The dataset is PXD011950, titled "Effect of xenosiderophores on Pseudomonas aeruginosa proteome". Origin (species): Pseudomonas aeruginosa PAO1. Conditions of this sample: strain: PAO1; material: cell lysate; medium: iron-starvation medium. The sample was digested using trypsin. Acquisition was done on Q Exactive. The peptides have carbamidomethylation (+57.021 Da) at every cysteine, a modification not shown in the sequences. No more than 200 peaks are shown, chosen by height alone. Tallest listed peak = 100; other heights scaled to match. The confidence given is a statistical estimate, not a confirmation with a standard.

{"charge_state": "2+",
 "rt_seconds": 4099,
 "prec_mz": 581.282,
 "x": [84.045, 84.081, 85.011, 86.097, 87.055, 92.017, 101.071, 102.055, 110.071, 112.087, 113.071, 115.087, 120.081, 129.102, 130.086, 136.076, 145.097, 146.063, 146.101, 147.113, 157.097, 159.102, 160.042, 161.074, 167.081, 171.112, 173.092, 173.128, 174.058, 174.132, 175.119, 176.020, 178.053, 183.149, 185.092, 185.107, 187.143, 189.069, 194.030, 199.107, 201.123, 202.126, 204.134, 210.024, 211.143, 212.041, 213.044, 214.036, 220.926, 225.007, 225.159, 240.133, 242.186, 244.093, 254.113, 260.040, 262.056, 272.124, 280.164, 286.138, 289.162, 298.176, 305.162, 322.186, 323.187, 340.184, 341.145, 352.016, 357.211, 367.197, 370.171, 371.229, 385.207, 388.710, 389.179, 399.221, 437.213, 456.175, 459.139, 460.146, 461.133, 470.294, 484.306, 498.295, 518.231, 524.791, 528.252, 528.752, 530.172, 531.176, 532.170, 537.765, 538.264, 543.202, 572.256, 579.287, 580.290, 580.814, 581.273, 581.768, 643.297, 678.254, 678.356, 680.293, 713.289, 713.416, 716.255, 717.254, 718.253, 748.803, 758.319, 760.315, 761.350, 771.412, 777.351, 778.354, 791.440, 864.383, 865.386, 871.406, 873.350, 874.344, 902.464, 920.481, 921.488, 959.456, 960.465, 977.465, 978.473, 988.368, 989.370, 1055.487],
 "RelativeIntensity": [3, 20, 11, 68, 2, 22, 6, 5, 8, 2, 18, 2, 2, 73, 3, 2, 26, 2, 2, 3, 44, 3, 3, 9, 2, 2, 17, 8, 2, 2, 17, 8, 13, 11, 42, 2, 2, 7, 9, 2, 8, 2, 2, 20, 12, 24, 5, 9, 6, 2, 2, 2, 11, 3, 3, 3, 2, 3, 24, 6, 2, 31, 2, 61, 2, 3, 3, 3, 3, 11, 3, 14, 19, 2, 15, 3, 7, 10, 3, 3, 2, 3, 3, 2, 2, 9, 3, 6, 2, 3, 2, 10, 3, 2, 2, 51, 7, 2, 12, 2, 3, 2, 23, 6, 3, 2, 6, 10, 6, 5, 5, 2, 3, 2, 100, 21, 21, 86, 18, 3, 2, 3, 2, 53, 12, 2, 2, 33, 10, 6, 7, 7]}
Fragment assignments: 175.12 y1 | 322.19 y2 | 437.21 y3 | 680.29 y5 | 777.35 y6 | 389.18 y6(2+) | 864.38 y7 | 977.47 y8 | 537.77 y9(2+) | 185.09 b2 | 298.18 b3 | 385.21 b4 | 305.16 y2-NH3 | 959.46 y8-H2O | 167.08 b2-H2O | 280.16 b3-H2O | 367.20 b4-H2O | 157.10 a2 | 357.21 a4 | 173.13 LS-CO internal | 183.15 PL-CO internal | 201.12 LS internal | 211.14 PL internal | 244.09 NE internal | 341.15 PNE internal | 456.18 PNED internal | 84.05 E-H2O immonium | 86.10 L/I immonium | 87.06 N immonium | 102.06 E immonium | 112.09 R-NH3 immonium | 120.08 F immonium | 174.13 LS-CO internal+i | 202.13 LS internal+i | 323.19 y2+i | 538.26 y9(2+)+i | 778.35 y6+i | 865.39 y7+i | 960.47 y8-H2O+i | 978.47 y8+i
Top hit: SPLSPNEDFR
Conf.: 99%
PTMs: none; Elemental formula: C50H76N14O18; Monoisotopic mass: 1160.5462 Da; Backbone bonds with an ion: 8 of 9; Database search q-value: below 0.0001; Species: Pseudomonas aeruginosa; Precursor neutral mass: 1160.549 Da; Residues the ladder does not order: N6-E7
Likely interfering peptide: LKEIVPSYGR (2+), giving 242.19 b2 | 371.23 b3 | 579.29 y5 | 678.36 y6 | 791.44 y7 | 920.48 y8